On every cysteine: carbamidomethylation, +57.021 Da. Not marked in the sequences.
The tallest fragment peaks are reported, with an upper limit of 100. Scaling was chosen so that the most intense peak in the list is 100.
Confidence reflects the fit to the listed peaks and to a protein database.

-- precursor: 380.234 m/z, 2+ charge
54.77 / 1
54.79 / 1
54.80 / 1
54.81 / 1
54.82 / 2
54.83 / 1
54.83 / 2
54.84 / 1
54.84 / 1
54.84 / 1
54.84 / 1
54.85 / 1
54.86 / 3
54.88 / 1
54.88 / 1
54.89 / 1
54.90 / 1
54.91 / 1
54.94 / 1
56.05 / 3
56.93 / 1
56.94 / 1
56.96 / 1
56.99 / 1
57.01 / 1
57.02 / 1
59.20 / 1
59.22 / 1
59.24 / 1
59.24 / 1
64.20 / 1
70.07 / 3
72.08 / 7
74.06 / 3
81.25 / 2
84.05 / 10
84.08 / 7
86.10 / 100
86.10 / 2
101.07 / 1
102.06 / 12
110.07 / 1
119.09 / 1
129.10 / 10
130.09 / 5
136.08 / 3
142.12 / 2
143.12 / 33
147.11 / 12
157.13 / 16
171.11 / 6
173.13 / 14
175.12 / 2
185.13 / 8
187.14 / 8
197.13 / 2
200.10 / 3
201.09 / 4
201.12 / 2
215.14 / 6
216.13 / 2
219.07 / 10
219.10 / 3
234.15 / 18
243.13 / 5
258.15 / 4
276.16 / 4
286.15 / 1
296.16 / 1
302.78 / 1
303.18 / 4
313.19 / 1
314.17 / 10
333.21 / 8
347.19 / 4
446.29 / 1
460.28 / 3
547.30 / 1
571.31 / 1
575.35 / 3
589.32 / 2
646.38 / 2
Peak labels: 147.11 is y1, 234.15 is y2, 333.21 is y3, 446.29 is y4, 575.35 is y5, 646.38 is y6, 185.13 is b2, 314.17 is b3, 129.10 is y1-H2O, 130.09 is y1-NH3, 216.13 is y2-H2O, 215.14 is y4-NH3++, 296.16 is b3-H2O, 157.13 is a2, 201.09 is internal AE, 243.13 is internal EL, 72.08 is imm. V, 84.05 is imm. E-H2O, 84.08 is imm. K-NH3, 86.10 is imm. L/I, 102.06 is imm. E
Call: LAELVSK (99%)
Chemical formula: C34H62N8O11
Calculated monoisotopic mass: 758.4538 Da
Share of listed intensity explained: 59%
Bond coverage: 6 of 6
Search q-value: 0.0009
Neutral mass: 758.453 Da

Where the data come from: The specimen is from Drosophila melanogaster. Recorded for this sample: material: flight muscle. The enzyme used for digestion was trypsin. The spectra come from Q Exactive HF, and fragmentation was by HCD.